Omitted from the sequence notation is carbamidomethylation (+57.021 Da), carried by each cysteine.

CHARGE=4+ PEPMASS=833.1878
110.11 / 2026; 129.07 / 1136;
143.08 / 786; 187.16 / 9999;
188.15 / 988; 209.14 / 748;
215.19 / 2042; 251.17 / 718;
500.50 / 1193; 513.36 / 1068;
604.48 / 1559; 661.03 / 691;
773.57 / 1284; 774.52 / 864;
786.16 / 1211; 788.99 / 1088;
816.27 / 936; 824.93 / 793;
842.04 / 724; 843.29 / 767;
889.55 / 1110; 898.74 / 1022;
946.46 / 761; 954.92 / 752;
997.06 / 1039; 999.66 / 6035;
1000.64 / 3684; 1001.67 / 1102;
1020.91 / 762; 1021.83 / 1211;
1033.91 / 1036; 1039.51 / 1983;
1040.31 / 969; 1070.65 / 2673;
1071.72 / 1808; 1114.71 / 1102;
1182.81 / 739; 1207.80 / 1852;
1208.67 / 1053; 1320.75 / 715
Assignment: TLEETQTYHGKLNEDHLLHAPEFIIKPR
Confidence in the match: 0.90
Other contenders: -
Formula: C150H233N41O45; Error: +0.5 ppm; Intensity explained: 71%; Bond coverage: 10 of 27; Protein's organism: Mus musculus; Neutral mass: 3328.722 Da
Matched peaks: a2 = 187.16, y8 = 999.66, y8 isotope = 1000.64, y9 = 1070.65, b2 = 215.19, immonium H = 110.11, y26+++ = 1039.51, y10 = 1207.80, y9 isotope = 1071.72, y10++ = 604.48, y6 = 773.57, y13++ = 786.16, y17++ = 1021.83, y8++ = 500.50, y20+++ = 788.99, y4 = 513.36, y10 isotope = 1208.67, y20++ = 1182.81, y11 = 1320.75, y11++ = 661.03

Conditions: Material from Mus musculus was analysed. Peptides were generated by digestion with trypsin. MS2 resolution: low (0.5 m/z tolerance).